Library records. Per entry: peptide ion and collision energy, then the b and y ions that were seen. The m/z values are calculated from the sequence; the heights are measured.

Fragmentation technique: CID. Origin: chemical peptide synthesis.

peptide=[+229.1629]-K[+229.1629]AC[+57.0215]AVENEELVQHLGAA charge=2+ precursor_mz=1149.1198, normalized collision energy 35
468.257 70 y5+
469.259 10 y9++
587.428 90 b1+
596.315 40 y6+
658.465 50 b2+
680.868 60 b8++
695.383 30 y7+
704.857 20 y13++
740.376 10 y14++
745.390 180 b9++
801.932 390 b10++
808.468 30 y8+
818.496 40 b3+
820.391 30 y15++
851.466 370 b11++
855.909 20 y16++
889.533 80 b4+
915.495 609 b12++
937.510 60 y9+
984.025 659 b13++
988.601 140 b5+
1040.567 619 b14++
1066.553 50 y10+
1069.077 270 b15++
1104.596 999 b16++
1117.644 370 b6+
1180.596 40 y11+
1231.687 70 b7+
1309.638 30 y12+
1360.729 110 b8+
1408.707 20 y13+
1479.744 20 y14+
1489.772 120 b9+
1602.856 150 b10+
1639.774 20 y15+
1701.925 240 b11+
1710.812 30 y16+
1829.983 190 b12+

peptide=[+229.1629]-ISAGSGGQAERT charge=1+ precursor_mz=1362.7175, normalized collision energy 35
430.286 40 b2+
476.246 10 y4+
501.323 60 b3+
558.345 90 b4+
604.305 20 y5+
645.377 100 b5+
661.326 40 y6+
702.398 60 b6+
718.348 60 y7+
759.420 110 b7+
805.380 30 y8+
862.401 90 y9+
887.478 360 b8+
933.438 90 y10+
958.516 290 b9+
1020.470 70 y11+
1087.558 999 b10+
1243.659 849 b11+

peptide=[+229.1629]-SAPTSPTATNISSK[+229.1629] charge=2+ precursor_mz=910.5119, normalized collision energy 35
317.202 60 b1+
376.276 120 y1+
388.239 120 b2+
463.308 40 y2+
550.340 120 y3+
574.330 10 y9++
586.340 40 b4+
617.846 10 y10++
663.424 40 y4+
673.372 110 b5+
716.896 40 y12++
752.414 60 y13++
770.425 50 b6+
777.467 50 y5+
871.472 60 b7+
878.514 999 y6+
942.509 40 b8+
949.552 30 y7+
1043.557 20 b9+
1050.599 30 y8+
1147.652 280 y9+
1157.600 60 b10+
1234.684 70 y10+
1270.684 80 b11+
1335.732 30 y11+
1357.716 30 b12+
1432.785 240 y12+
1444.748 50 b13+
1503.822 40 y13+

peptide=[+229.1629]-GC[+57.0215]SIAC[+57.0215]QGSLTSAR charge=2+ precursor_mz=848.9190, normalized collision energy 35
287.192 100 b1+
333.188 70 y3+
346.190 40 y7++
434.236 80 y4+
447.222 210 b2+
490.235 20 y9++
534.254 539 b3+
547.320 110 y5+
634.352 100 y6+
647.338 799 b4+
691.373 410 y7+
705.827 20 y13++
718.376 839 b5+
819.432 300 y8+
878.406 340 b6+
979.463 679 y9+
1006.465 440 b7+
1050.500 999 y10+
1063.486 200 b8+
1150.518 280 b9+
1163.584 320 y11+
1250.616 280 y12+
1263.602 220 b10+
1364.650 190 b11+
1410.646 180 y13+
1451.682 90 b12+
1522.719 170 b13+

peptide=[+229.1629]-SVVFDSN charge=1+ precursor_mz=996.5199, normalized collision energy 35
317.202 50 b1+
416.271 150 b2+
515.339 270 b3+
662.407 180 b4+
680.325 10 y6+
777.434 999 b5+
864.466 260 b6+

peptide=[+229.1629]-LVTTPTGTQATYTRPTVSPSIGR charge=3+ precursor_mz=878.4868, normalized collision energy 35
343.254 210 b1+
442.323 190 b2+
457.259 20 y9++
529.309 60 y5+
543.370 130 b3+
585.833 30 y11++
616.341 110 y6+
644.418 280 b4+
667.365 30 y12++
715.410 30 y7+
717.889 10 y13++
753.407 30 y14++
816.457 20 y8+
817.436 50 y15++
842.518 80 b6+
860.975 130 b14++
867.960 20 y16++
896.471 80 y17++
899.540 40 b7+
913.510 390 y9+
946.995 20 y18++
960.025 40 b16++
995.521 959 y19++
1000.588 70 b8+
1009.560 50 b17++
1046.045 290 y20++
1053.076 130 b18++
1096.569 919 y21++
1128.646 40 b9+
1145.118 130 b20++
1146.103 999 y22++
1199.683 40 b10+
1201.660 70 b21++
1230.171 240 b22++
1300.731 40 b11+
1463.794 20 b12+

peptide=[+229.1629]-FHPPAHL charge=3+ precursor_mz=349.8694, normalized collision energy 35
132.102 90 y1+
219.129 10 y4++
257.652 210 b2++
267.655 999 y5++
269.161 20 y2+
306.179 180 b3++
336.185 130 y6++
340.198 100 y3+
377.239 60 b1+
390.224 40 b5++
437.251 130 y4+
458.753 559 b6++
514.298 559 b2+
534.303 170 y5+

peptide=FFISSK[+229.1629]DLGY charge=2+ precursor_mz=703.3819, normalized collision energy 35
239.103 20 y2+
295.144 100 b2+
352.187 20 y3+
408.228 60 b3+
456.255 20 y6++
467.214 40 y4+
495.260 40 b4+
499.771 60 y7++
527.792 130 b7++
556.313 330 y8++
582.292 10 b5+
584.334 799 b8++
612.845 999 b9++
629.848 30 y9++
824.472 50 y5+
911.504 80 y6+
939.550 80 b6+
998.536 200 y7+
1054.577 70 b7+
1111.620 50 y8+
1167.661 20 b8+

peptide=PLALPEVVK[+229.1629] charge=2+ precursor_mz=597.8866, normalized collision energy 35
211.144 70 b2+
282.181 300 b3+
376.276 160 y1+
395.265 290 b4+
400.758 80 y5++
457.300 60 y6++
475.344 120 y2+
492.318 20 b5+
492.818 10 y7++
549.360 10 y8++
574.413 70 y3+
621.361 20 b6+
703.455 50 y4+
720.429 70 b7+
800.508 999 y5+
819.497 410 b8+
913.592 40 y6+
984.629 40 y7+

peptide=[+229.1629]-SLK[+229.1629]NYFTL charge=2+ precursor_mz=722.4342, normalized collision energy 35
317.202 40 b1+
380.218 30 y3+
430.286 40 b2+
451.297 230 b4++
532.829 460 b5++
606.363 719 b6++
657.324 999 y5+
787.544 50 b3+
901.587 50 b4+
1014.582 60 y6+
1064.651 40 b5+
1127.666 50 y7+
1211.719 20 b6+